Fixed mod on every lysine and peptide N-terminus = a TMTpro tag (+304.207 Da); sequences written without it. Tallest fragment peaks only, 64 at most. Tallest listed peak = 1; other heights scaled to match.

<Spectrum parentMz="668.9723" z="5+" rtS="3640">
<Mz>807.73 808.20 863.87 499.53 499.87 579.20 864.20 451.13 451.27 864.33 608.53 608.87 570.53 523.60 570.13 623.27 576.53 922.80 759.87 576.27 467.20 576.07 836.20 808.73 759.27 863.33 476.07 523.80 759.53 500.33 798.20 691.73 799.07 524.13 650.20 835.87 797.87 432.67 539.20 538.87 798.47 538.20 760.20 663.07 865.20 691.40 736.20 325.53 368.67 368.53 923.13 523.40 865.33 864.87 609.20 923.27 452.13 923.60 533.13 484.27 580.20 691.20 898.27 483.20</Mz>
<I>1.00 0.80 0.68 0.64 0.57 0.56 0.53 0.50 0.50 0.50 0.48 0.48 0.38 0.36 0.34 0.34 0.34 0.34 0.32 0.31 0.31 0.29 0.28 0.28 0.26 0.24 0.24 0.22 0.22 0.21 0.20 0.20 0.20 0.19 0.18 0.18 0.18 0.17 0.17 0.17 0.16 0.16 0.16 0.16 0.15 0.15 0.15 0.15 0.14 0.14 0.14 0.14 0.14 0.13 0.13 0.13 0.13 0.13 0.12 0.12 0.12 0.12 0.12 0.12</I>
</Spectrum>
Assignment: NGFIQSLKDDPS[Dehydrated]QSANVLGEAQK (prob. 35%); else NGFIQSLKDDPSQS[Dehydrated]ANVLGEAQK (prob. 35%); else NGFIQSLKDDPSQSANVLGE[Dehydrated]AQK (prob. 5%)
These differ only in where the modification sits.
Annotation (best match): y1 at 451.13; b2 at 476.07; y2 at 579.20; y2 isotope at 580.20; b3 at 623.27; y3 at 650.20; b4 at 736.20; y12++ at 759.27; y13++ at 807.73; y5 at 836.20; b10++ at 863.87; b5 at 864.33; y15++ at 922.80

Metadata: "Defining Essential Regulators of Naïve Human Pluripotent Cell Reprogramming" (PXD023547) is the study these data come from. The sample was prepared from Homo sapiens. Peptides were generated by digestion with trypsin. The instrument in this experiment was Orbitrap Fusion Lumos; ions were fragmented by CID. Low-resolution MS/MS; allow 0.5 m/z on fragment masses.